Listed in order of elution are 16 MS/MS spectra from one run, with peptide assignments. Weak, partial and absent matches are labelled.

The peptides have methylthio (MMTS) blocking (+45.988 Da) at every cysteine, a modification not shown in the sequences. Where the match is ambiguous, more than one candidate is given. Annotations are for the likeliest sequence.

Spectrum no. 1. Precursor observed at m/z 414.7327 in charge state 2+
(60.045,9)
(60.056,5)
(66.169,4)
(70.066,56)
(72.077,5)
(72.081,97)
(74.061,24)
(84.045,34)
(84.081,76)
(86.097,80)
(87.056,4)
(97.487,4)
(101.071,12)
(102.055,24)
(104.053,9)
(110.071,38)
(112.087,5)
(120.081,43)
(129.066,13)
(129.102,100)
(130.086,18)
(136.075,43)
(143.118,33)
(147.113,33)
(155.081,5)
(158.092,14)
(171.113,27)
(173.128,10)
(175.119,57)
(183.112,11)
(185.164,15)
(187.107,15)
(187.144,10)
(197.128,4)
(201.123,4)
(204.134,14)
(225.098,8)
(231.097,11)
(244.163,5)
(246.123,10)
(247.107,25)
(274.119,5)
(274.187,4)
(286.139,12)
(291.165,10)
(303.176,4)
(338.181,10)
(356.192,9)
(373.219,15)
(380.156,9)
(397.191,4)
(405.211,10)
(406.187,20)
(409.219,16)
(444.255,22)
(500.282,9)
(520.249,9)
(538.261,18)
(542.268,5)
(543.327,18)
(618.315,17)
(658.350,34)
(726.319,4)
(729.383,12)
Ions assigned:
175.119 y(1)
373.219 y(3)
444.255 y(4)
543.327 y(5)
658.350 y(6)
729.383 y(7)
171.113 b(2)
286.139 b(3)
158.092 y(1)-NH3
356.192 y(3)-NH3
143.118 a(2)
70.066 Imm-P
72.081 Imm-V
74.061 Imm-T
112.087 Imm-R-NH3
Shortlist: {"VADVAPTR": "secure"}

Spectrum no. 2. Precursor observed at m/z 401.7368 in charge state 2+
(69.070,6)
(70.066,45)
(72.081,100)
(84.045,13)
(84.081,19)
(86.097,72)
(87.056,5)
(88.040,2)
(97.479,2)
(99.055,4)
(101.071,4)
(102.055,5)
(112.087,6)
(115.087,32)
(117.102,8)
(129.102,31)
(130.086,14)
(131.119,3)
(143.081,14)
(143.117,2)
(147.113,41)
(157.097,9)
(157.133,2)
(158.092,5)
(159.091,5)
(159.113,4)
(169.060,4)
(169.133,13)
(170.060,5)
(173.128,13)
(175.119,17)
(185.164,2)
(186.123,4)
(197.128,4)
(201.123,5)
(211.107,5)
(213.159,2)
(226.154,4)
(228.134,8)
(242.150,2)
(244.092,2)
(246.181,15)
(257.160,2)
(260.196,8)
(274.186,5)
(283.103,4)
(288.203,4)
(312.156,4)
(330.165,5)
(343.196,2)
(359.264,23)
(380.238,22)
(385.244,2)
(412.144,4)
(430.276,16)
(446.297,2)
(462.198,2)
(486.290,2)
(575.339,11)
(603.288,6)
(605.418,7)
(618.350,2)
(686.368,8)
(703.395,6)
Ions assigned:
147.113 y(1)
246.181 y(2)
359.264 y(3)
446.297 y(4)
575.339 y(5)
703.395 y(6)
228.134 b(2)
129.102 y(1)-H2O
130.086 y(1)-NH3
686.368 y(6)-NH3
343.196 y(6)-H2O 2+
211.107 b(2)-NH3
173.128 int(SL-CO)
185.164 int(LV-CO)
201.123 int(SL)
213.159 int(LV)
312.156 int(ESL-H2O)
330.165 int(ESL)
72.081 Imm-V
84.045 Imm-E-H2O
84.081 Imm-K-NH3
86.097 Imm-L/I
101.071 Imm-Q
102.055 Imm-E
Shortlist: {"VQESLVK": "secure"}

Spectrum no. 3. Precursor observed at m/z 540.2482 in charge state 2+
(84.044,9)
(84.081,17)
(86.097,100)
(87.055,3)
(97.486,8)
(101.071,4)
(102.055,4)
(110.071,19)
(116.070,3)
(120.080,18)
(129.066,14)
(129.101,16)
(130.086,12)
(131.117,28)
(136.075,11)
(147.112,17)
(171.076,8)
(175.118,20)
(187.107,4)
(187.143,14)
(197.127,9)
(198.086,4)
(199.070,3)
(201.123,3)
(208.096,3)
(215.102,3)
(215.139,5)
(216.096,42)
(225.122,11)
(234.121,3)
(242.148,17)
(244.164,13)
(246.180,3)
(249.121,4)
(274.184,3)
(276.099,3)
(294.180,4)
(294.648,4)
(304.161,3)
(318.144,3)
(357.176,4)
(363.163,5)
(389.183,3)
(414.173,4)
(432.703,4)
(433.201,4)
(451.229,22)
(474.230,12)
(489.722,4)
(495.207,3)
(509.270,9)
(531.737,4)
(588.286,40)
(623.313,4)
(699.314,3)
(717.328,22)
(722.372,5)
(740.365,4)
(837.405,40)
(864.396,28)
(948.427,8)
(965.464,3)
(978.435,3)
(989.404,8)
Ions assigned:
175.118 y(1)
304.161 y(2)
451.229 y(3)
588.286 y(4)
294.648 y(4) 2+
717.328 y(5)
864.396 y(6)
432.703 y(6) 2+
978.435 y(7)
489.722 y(7) 2+
216.096 b(2)
363.163 b(3)
699.314 y(5)-H2O
198.086 b(2)-H2O
199.070 b(2)-NH3
531.737 parent-NH3 2+
414.173 int(FEH)
84.044 Imm-E-H2O
87.055 Imm-N
102.055 Imm-E
110.071 Imm-H
120.080 Imm-F
Shortlist: {"TNFEHFER": "secure"}
Likely interfering peptide: LQDVNSQFK [z=2] - y(1) 147.112, b(2) 242.148, y(2) 294.180, b(3) 357.176, y(4) 509.270, y(5) 623.313, y(7) 837.405, y(8) 965.464

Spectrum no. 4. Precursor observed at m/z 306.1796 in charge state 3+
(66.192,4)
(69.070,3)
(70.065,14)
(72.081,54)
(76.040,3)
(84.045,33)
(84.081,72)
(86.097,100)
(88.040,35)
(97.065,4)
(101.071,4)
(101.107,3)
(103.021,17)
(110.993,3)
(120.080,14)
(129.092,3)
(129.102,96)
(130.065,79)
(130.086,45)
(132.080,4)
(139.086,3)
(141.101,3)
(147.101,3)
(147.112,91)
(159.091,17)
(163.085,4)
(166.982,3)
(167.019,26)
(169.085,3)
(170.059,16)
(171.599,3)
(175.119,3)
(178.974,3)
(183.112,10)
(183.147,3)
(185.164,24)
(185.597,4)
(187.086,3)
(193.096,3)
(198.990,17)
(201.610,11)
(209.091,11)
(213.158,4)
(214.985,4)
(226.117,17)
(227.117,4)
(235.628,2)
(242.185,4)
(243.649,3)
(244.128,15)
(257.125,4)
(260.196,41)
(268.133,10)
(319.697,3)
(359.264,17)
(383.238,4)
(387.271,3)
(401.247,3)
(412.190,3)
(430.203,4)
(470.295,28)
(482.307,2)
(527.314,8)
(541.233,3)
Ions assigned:
147.112 y(1)
260.196 y(2)
359.264 y(3)
401.247 y(6) 2+
244.128 b(2)
430.203 b(3)
129.102 y(1)-H2O
130.086 y(1)-NH3
242.185 y(2)-H2O
470.295 y(4)-NH3
226.117 b(2)-H2O
541.233 b(4)-NH3
88.040 a(1)
185.164 int(VI-CO)
213.158 int(VI)
72.081 Imm-V
84.045 Imm-Q-NH3
84.081 Imm-K-NH3
86.097 Imm-L/I
101.071 Imm-Q
101.107 Imm-K
159.091 Imm-W
Shortlist: {"DKWQVIK": "secure"}

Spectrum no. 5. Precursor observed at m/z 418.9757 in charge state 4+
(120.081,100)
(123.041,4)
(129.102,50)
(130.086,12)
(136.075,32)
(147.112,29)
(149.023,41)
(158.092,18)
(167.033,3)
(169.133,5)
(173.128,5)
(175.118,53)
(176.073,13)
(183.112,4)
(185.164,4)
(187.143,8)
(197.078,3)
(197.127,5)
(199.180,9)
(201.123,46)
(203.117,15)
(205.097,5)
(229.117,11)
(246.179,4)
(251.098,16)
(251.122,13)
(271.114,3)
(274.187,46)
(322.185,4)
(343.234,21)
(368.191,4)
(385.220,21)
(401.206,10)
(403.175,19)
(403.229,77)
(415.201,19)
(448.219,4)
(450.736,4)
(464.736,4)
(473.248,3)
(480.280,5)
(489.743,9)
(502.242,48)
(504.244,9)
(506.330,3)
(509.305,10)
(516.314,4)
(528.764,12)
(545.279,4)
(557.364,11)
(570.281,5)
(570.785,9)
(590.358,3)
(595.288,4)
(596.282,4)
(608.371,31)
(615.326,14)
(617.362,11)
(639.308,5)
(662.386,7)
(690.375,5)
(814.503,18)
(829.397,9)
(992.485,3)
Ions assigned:
175.118 y(1)
274.187 y(2)
403.229 y(3)
516.314 y(4)
617.362 y(5)
205.097 b(2)
448.219 b(4)
595.288 b(5)
829.397 b(7)
415.201 b(7) 2+
464.736 b(8) 2+
528.764 b(9) 2+
158.092 y(1)-NH3
385.220 y(3)-H2O
570.281 b(10)-H2O 2+
201.123 int(EV-CO)
229.117 int(EV)
120.081 Imm-F
Shortlist: {"FGKDFPHVQTLEVR": "secure"}

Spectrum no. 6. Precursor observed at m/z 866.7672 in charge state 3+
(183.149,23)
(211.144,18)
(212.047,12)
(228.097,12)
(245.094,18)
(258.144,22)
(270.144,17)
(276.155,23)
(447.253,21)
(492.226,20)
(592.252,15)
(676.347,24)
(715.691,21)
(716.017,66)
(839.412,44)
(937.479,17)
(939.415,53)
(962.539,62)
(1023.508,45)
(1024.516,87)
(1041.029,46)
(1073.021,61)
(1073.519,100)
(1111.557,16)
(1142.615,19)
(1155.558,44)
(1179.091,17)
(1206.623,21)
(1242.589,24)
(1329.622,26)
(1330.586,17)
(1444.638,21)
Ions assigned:
276.155 y(2)
492.226 y(4)
676.347 y(6)
839.412 y(7)
1111.557 b(10)
258.144 y(2)-H2O
1206.623 b(11)-H2O
Shortlist: {"VAVNLNKEENIEDYKYAITDEK": "uncertain"}

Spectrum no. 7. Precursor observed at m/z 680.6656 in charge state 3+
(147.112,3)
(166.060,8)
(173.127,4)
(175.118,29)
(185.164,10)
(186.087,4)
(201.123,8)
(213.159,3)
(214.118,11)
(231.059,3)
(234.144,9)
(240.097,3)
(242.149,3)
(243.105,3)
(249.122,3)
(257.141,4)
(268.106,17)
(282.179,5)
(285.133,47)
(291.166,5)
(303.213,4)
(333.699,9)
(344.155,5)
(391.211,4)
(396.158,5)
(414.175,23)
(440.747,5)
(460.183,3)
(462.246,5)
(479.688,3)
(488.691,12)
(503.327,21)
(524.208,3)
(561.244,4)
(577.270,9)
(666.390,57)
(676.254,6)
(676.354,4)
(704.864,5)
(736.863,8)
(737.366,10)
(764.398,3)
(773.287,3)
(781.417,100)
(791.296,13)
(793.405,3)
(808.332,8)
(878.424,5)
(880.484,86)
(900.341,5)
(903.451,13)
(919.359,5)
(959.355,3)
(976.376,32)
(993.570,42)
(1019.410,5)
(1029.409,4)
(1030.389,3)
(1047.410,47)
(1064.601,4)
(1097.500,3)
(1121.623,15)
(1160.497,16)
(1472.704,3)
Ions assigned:
175.118 y(1)
303.213 y(2)
503.327 y(4)
666.390 y(5)
333.699 y(5) 2+
781.417 y(6)
391.211 y(6) 2+
880.484 y(7)
440.747 y(7) 2+
993.570 y(8)
1064.601 y(9)
1121.623 y(10)
878.424 y(15) 2+
285.133 b(2)
414.175 b(3)
561.244 b(4)
791.296 b(6)
919.359 b(7)
460.183 b(7) 2+
976.376 b(8)
488.691 b(8) 2+
1047.410 b(9)
524.208 b(9) 2+
1160.497 b(10)
764.398 y(6)-NH3
773.287 b(6)-H2O
959.355 b(8)-NH3
479.688 b(8)-H2O 2+
1029.409 b(9)-H2O
1030.389 b(9)-NH3
257.141 a(2)
1019.410 a(9)
173.127 int(SL-CO)
185.164 int(LV-CO)
186.087 int(QG)
201.123 int(SL)
213.159 int(LV)
231.059 int(DD)
242.149 int(GAL)
Shortlist: {"FHEFDDQGALVDYSLKR": "secure"}

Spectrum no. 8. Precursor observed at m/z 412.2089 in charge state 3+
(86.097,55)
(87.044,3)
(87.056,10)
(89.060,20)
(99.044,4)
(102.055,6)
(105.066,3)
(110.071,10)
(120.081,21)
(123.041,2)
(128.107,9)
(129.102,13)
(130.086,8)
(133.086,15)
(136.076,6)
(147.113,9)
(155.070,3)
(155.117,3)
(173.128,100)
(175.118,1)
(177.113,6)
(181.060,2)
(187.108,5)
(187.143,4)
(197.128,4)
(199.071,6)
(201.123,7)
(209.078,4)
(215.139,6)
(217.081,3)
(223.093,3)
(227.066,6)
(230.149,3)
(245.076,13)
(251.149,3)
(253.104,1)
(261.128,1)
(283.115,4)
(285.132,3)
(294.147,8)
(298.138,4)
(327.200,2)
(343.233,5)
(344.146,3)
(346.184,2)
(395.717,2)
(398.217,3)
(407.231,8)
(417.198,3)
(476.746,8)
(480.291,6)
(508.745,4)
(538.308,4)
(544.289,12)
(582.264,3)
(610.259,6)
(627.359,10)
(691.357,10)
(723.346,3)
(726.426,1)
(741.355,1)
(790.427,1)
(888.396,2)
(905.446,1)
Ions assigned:
147.113 y(1)
294.147 y(2)
407.231 y(3)
544.289 y(4)
691.357 y(5)
346.184 y(5) 2+
790.427 y(6)
395.717 y(6) 2+
905.446 y(7)
201.123 b(2)
129.102 y(1)-H2O
130.086 y(1)-NH3
230.149 y(2)-CH4SO
343.233 y(3)-CH4SO
480.291 y(4)-CH4SO
627.359 y(5)-CH4SO
726.426 y(6)-CH4SO
508.745 y(8)-H2O 2+
173.128 a(2)
217.081 int(ED-CO)
227.066 int(ED-H2O)
245.076 int(ED)
251.149 int(HL)
261.128 int(LM[Oxidation])
285.132 int(FH)
344.146 int(EDV)
398.217 int(FHL)
86.097 Imm-L/I
102.055 Imm-E
110.071 Imm-H
120.081 Imm-F
Shortlist: {"SIEDVFHLM[Oxidation]K": "secure"}

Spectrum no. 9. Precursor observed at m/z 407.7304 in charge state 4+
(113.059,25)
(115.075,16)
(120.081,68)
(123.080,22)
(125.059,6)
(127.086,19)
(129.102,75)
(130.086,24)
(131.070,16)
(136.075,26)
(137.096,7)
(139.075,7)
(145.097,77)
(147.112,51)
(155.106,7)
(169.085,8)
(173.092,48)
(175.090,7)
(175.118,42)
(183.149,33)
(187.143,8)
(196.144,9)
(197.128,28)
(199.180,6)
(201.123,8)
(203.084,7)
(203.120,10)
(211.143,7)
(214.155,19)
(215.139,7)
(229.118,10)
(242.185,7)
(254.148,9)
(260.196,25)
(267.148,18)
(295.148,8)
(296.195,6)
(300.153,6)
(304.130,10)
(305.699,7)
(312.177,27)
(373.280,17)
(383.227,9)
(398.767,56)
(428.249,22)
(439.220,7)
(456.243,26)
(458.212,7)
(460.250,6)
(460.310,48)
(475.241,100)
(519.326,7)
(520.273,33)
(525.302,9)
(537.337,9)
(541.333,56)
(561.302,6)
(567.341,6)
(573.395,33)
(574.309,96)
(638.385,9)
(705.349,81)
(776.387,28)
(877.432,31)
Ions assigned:
175.118 y(1)
312.177 y(2)
475.241 y(3)
574.309 y(4)
705.349 y(5)
776.387 y(6)
877.432 y(7)
439.220 y(7) 2+
242.185 b(2)
541.333 b(5)
638.385 b(6)
295.148 y(2)-NH3
458.212 y(3)-NH3
300.153 int(LDA)
304.130 int(TAM)
383.227 int(APIT)
428.249 int(KLDA)
136.075 Imm-Y
Shortlist: {"LKLDAPITAMVYHR": "secure"}

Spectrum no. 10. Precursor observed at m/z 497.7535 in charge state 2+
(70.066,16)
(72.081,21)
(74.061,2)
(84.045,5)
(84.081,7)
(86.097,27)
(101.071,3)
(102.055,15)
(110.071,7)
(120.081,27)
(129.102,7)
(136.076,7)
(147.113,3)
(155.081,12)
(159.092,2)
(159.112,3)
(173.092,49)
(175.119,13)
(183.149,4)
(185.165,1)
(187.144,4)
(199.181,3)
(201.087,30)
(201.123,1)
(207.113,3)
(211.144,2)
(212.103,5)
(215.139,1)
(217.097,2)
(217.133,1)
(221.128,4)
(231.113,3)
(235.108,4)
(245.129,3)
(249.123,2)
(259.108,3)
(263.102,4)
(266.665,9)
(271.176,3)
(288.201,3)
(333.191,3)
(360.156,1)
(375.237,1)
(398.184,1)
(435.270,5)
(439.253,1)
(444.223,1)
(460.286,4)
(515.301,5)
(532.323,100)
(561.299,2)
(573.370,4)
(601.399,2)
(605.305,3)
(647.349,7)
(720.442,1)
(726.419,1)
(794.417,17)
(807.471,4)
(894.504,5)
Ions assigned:
175.119 y(1)
288.201 y(2)
435.270 y(3)
532.323 y(4)
266.665 y(4) 2+
647.349 y(5)
794.417 y(6)
201.087 b(2)
271.176 y(2)-NH3
515.301 y(4)-NH3
173.092 a(2)
217.133 int(PF-CO)
235.108 int(FD-CO)
245.129 int(PF)
263.102 int(FD)
360.156 int(FDP)
70.066 Imm-P
84.045 Imm-E-H2O
86.097 Imm-L/I
102.055 Imm-E
120.081 Imm-F
Shortlist: {"AEFDPFIR": "secure"}

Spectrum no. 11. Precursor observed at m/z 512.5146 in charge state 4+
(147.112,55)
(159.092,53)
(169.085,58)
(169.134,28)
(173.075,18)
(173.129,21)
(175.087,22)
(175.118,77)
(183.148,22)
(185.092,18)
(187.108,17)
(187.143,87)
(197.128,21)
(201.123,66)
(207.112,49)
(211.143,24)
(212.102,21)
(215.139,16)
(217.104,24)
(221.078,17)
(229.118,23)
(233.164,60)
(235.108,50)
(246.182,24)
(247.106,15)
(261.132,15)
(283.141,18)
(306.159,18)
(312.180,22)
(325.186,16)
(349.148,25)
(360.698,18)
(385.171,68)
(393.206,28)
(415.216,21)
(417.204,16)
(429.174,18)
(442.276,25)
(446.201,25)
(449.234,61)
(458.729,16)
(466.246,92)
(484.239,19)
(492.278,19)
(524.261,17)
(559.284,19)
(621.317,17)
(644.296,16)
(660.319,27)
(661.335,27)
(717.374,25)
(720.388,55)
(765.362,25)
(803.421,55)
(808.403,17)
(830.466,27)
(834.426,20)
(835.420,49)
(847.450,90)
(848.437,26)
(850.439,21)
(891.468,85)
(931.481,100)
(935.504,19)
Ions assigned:
175.118 y(1)
312.180 y(2)
449.234 y(3)
720.388 y(6)
360.698 y(6) 2+
834.426 y(7)
931.481 y(8)
466.246 y(8) 2+
235.108 b(2)
349.148 b(3)
446.201 b(4)
559.284 b(5)
429.174 b(4)-NH3
207.112 a(2)
325.186 int(NPL)
Shortlist: {"YANPLLDTLDPNGTIHHR": "secure"}

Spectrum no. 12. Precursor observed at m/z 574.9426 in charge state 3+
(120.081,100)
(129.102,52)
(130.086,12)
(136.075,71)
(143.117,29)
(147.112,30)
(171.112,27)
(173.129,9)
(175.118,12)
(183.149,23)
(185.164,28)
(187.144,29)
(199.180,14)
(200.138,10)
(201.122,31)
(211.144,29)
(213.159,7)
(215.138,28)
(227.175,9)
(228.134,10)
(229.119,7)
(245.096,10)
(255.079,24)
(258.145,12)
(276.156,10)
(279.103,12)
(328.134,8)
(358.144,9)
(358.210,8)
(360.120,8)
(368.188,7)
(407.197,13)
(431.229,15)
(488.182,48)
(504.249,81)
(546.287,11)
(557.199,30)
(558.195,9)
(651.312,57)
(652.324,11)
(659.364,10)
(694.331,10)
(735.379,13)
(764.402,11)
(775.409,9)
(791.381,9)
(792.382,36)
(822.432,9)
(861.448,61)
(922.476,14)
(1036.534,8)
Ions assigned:
147.112 y(1)
276.156 y(2)
407.197 y(3)
504.249 y(4)
651.312 y(5)
764.402 y(6)
861.448 y(7)
431.229 y(7) 2+
245.096 b(2)
360.120 b(3)
488.182 b(4)
129.102 y(1)-H2O
130.086 y(1)-NH3
258.145 y(2)-H2O
557.199 b(5)-H2O
558.195 b(5)-NH3
173.129 int(SI-CO)
183.149 int(PL-CO)
201.122 int(SI)
211.144 int(PL)
358.144 int(PME)
358.210 int(PLF)
120.081 Imm-F
Shortlist: {"PM[Oxidation]DQSISSPLFPMEK": "secure"}

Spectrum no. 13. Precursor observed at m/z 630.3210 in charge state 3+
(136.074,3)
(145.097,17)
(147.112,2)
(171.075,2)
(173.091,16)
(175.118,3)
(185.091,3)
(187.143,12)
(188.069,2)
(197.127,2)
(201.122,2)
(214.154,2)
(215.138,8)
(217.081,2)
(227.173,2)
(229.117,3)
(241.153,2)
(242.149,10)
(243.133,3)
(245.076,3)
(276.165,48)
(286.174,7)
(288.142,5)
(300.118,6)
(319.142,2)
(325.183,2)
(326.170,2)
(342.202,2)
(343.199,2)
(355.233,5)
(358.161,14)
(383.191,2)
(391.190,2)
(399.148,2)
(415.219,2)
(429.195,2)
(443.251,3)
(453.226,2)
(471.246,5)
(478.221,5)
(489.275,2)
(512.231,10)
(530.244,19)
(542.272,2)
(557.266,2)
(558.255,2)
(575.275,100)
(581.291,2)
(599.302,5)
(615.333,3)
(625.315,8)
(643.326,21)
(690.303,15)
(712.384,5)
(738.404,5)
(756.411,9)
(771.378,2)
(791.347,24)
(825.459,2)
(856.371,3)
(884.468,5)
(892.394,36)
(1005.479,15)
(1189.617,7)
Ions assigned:
175.118 y(1)
276.165 y(2)
391.190 y(3)
478.221 y(4)
575.275 y(5)
288.142 y(5) 2+
690.303 y(6)
791.347 y(7)
892.394 y(8)
1005.479 y(9)
173.091 b(2)
286.174 b(3)
415.219 b(4)
530.244 b(5)
643.326 b(6)
756.411 b(7)
884.468 b(8)
557.266 y(5)-H2O
558.255 y(5)-NH3
512.231 b(5)-H2O
625.315 b(6)-H2O
738.404 b(7)-H2O
145.097 a(2)
615.333 a(6)
185.091 int(PS)
187.143 int(IT-CO)
197.127 int(IT-H2O)
201.122 int(DI-CO)
214.154 int(LQ-CO)
215.138 int(IT)
217.081 int(TD)
227.173 int(IL)
229.117 int(DI)
242.149 int(LQ)
243.133 int(IE)
245.076 int(ED)
300.118 int(DPS)
325.183 int(QIT-H2O)
342.202 int(DIL)
343.199 int(QIT)
355.233 int(ILQ)
358.161 int(IED)
429.195 int(AIED)
471.246 int(IEDI)
Shortlist: {"TAIEDILQITTDPSDTR": "secure"}

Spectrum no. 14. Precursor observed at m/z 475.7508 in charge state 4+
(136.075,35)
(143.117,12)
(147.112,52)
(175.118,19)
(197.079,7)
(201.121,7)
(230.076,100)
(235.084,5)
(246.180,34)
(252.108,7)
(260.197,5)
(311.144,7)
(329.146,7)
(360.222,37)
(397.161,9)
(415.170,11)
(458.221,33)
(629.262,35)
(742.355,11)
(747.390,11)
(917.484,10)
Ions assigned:
147.112 y(1)
747.390 y(6)
917.484 y(8)
252.108 b(2)
415.170 b(3)
629.262 b(5)
742.355 b(6)
235.084 b(2)-NH3
397.161 b(3)-H2O
136.075 Imm-Y
Shortlist: {"HNYVDILQGIEDDLKK": "probable"}

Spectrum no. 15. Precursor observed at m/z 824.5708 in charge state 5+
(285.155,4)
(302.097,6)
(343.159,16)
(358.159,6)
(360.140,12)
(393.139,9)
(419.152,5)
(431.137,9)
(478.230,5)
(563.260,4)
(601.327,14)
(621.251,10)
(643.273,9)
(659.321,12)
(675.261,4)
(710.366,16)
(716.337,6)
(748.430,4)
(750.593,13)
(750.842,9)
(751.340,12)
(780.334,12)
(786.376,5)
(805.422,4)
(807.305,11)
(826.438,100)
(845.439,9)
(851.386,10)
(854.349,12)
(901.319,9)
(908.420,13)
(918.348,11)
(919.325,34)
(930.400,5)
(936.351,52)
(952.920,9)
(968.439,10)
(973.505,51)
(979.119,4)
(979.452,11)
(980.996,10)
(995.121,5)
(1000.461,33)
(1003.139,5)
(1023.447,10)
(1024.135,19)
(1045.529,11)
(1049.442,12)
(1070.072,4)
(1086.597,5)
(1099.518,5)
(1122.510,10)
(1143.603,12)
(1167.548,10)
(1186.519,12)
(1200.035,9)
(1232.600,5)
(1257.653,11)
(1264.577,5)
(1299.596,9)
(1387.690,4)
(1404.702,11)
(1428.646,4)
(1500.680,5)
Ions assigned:
643.273 y(5)
780.334 y(6)
908.420 y(7)
1023.447 y(8)
1186.519 y(9)
1299.596 y(10)
1428.646 y(11)
952.920 y(15) 2+
930.400 y(22) 3+
1000.461 y(24) 3+
1024.135 y(25) 3+
343.159 b(3)
621.251 b(5)
807.305 b(7)
936.351 b(8)
1049.442 b(9)
716.337 y(6)-CH4SO
1122.510 y(18)-NH3 2+
675.261 b(6)-NH3
918.348 b(8)-H2O
919.325 b(8)-NH3
302.097 int(DAD)
358.159 int(DEI)
360.140 int(PLC)
393.139 int(DNY)
431.137 int(DADE)
Shortlist: {"LDNYDADEIAPLCIEHDLKEEAFEIYDKHEM[Oxidation]YGK": "probable"}

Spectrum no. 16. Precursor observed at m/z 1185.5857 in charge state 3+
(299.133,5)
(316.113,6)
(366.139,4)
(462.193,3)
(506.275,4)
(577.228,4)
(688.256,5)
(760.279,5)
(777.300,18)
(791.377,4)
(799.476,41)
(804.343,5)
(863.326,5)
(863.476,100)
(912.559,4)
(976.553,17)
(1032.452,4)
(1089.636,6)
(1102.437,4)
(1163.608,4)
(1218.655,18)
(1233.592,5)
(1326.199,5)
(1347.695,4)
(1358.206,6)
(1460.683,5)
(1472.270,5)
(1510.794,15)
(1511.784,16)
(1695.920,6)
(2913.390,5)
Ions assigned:
506.275 y(4)
863.476 y(7)
976.553 y(8)
1089.636 y(9)
1510.794 y(12)
1695.920 y(14)
1218.655 y(21) 2+
316.113 b(3)
777.300 b(7)
799.476 y(7)-CH4SO
912.559 y(8)-CH4SO
760.279 b(7)-NH3
1102.437 b(10)-NH3
299.133 int(PSN)
462.193 int(PSNY)
Shortlist: {"AEDPSNYENVIDIAEQAGKYEELIPFLLM[Oxidation]AR": "probable"}

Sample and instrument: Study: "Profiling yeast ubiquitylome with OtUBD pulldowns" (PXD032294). The sample was sourced from Saccharomyces cerevisiae. Recorded for this sample: material: whole cell lysate, affinity pulldown eluate; medium: YPD; time: mid-exponential phase. The enzyme used for digestion was trypsin. The instrument used was Q Exactive.